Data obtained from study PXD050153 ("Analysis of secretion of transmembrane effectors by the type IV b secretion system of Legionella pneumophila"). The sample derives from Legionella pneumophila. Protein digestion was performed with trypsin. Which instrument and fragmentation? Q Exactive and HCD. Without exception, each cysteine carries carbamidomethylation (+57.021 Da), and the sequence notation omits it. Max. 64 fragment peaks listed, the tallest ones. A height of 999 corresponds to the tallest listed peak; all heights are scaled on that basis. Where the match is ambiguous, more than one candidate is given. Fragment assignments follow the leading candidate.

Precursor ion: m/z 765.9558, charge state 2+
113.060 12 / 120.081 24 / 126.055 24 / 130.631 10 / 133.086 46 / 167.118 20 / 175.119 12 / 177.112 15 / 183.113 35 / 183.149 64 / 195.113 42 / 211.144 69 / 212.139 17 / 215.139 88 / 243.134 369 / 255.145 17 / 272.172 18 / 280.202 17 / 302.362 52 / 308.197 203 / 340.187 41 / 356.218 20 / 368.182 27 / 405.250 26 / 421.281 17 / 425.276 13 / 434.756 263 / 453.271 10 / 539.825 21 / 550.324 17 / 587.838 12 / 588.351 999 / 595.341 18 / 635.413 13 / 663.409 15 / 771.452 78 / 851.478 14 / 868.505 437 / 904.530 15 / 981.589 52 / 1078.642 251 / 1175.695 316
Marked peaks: none made
Sequences that fit: none found